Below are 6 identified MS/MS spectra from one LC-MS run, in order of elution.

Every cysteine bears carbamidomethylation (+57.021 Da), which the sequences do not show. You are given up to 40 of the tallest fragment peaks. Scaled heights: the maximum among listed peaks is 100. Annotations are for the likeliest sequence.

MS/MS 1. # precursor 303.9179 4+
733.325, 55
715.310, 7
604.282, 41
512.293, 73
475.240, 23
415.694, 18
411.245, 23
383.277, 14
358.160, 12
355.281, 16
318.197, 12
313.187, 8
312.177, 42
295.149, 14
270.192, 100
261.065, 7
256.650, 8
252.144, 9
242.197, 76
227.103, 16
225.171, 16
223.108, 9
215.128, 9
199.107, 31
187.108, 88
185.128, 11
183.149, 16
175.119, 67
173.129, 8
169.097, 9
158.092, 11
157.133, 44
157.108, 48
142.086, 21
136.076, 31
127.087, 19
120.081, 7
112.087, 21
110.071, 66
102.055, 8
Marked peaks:
175.119  y1
312.177  y2
475.240  y3
604.282  y4
733.325  y5
415.694  y6 2+
270.192  b2
383.277  b3
157.108  y1-H2O
158.092  y1-NH3
295.149  y2-NH3
715.310  y5-H2O
358.160  y5-H2O 2+
127.087  b2-NH3 2+
242.197  a2
355.281  a3
199.107  PE-CO internal
227.103  PE internal
102.055  E immonium
110.071  H immonium
112.087  R-NH3 immonium
136.076  Y immonium
Candidate sequences:
#1 RLLPEEYHR - 99%

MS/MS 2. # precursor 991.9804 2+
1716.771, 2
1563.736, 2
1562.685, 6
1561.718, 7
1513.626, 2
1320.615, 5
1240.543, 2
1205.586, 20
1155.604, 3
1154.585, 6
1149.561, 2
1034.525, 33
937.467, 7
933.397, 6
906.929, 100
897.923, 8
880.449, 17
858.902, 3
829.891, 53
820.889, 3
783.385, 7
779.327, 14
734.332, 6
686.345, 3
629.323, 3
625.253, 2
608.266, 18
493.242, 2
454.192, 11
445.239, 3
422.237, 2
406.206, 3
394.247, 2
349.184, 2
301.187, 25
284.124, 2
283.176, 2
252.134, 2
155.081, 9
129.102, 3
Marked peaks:
301.187  y3
445.239  y5
629.323  y7
686.345  y8
783.385  y9
880.449  y10
937.467  y11
1034.525  y12
1205.586  y14
1320.615  y15
1561.718  y18
829.891  y19 2+
906.929  y21 2+
422.237  b5
129.102  y1-H2O
283.176  y3-H2O
820.889  y19-H2O 2+
897.923  y21-H2O 2+
155.081  PG internal
252.134  PGP internal
349.184  PGPP internal
406.206  PGPPG internal
454.192  PPGSN(+0.98) internal
493.242  PGPPGS internal
Candidate sequences:
#1 GLPGPPGSN(+0.98)GNPGPPGPSGSPGK - 98%

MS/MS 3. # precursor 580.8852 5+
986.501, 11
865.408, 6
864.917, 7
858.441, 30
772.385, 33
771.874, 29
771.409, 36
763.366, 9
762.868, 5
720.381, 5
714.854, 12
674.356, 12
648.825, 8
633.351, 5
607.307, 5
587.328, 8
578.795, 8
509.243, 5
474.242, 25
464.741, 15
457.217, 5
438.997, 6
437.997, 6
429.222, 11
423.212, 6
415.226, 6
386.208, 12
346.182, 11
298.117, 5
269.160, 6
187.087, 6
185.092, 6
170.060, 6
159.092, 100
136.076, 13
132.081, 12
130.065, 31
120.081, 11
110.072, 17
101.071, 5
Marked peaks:
346.182  y3
474.242  y4
587.328  y5
674.356  y6
771.409  y7
386.208  y7 2+
858.441  y8
986.501  y9
423.212  b3
633.351  b5
720.381  b6
429.222  b7 2+
464.741  b8 2+
578.795  b10 2+
607.307  b11 2+
714.854  b13 2+
771.874  b14 2+
864.917  b15 2+
457.217  y4-NH3
648.825  b12-H2O 2+
762.868  b14-H2O 2+
763.366  b14-NH3 2+
185.092  SP internal
101.071  Q immonium
110.072  H immonium
159.092  W immonium
Candidate sequences:
#1 ERHPISHAIDGTNNWWQSPSIQNGR - 99%

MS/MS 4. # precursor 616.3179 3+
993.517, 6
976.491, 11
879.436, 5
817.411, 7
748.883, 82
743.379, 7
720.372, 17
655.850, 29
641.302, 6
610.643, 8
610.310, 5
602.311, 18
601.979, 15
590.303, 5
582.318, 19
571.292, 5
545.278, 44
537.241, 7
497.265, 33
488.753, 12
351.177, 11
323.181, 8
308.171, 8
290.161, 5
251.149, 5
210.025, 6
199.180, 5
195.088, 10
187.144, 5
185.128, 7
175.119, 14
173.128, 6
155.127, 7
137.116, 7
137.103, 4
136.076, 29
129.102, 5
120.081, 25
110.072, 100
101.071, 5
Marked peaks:
175.119  y1
993.517  y10
497.265  y10 2+
582.318  y12 2+
655.850  y13 2+
720.372  y14 2+
748.883  y15 2+
817.411  y16 2+
545.278  y16 3+
351.177  b3
537.241  b5
879.436  y9-NH3
976.491  y10-NH3
488.753  y10-NH3 2+
323.181  a3
610.310  parent-H2O 3+
610.643  parent-NH3 3+
195.088  HG internal
251.149  LH internal
308.171  LHG internal
110.072  H immonium
120.081  F immonium
Candidate sequences:
#1 (+43.01)-GLHGEFGLPGPAGPRGER - 90%

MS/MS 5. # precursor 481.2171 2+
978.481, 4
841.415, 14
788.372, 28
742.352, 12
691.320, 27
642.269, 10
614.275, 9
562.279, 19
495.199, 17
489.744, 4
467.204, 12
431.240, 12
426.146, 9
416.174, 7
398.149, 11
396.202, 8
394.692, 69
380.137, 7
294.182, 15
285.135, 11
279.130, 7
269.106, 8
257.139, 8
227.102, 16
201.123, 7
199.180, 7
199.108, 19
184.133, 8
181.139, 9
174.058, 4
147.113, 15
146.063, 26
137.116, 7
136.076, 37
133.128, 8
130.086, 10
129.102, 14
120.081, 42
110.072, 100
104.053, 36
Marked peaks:
147.113  y1
294.182  y2
431.240  y3
562.279  y4
691.320  y5
788.372  y6
394.692  y6 2+
174.058  b1
129.102  y1-H2O
130.086  y1-NH3
146.063  a1
199.108  PE-CO internal
227.102  PE internal
257.139  HF-CO internal
269.106  MH internal
285.135  HF internal
380.137  EMH-H2O internal
398.149  EMH internal
416.174  MHF internal
495.199  PEMH internal
642.269  PEMHF internal
104.053  M immonium
110.072  H immonium
120.081  F immonium
Candidate sequences:
#1 (+42.01)-MPEMHFK - 99%

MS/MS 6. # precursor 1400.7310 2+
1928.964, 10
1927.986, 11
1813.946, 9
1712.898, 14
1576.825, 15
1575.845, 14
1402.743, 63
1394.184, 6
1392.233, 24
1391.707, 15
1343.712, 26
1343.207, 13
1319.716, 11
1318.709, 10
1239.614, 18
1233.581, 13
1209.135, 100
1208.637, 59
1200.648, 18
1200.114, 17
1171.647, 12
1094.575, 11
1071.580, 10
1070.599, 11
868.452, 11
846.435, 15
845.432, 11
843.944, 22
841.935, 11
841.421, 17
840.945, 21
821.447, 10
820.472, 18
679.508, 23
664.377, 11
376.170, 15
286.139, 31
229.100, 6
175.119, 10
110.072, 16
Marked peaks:
175.119  y1
664.377  y6
820.472  y8
1070.599  y10
1171.647  y11
1318.709  y12
1575.845  y15
1712.898  y16
1813.946  y17
1927.986  y18
1094.575  y20 2+
1208.637  y22 2+
1343.207  y25 2+
286.139  b3
1200.114  y22-NH3 2+
1391.707  parent-H2O 2+
1392.233  parent-NH3 2+
229.100  PM internal
110.072  H immonium
1209.135  y22 2+ 13C
1319.716  y12 13C
1343.712  y25 2+ 13C
Candidate sequences:
#1 DGLVPMFINTHSGLFTHLGVFTLGAR - 99%

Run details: Source species: Homo sapiens. Conditions of this sample: material: cultured cells; method: SILAC triplex (light, medium, heavy), Q Exactive HCD DDA; mixed cell types: embryonic stem cells, embryonic stem cell-derived MSC, bone marrow-derived MSC; extract: nuclear protein fraction; fraction: 8. The digesting enzyme was trypsin. Fragmentation was done with HCD.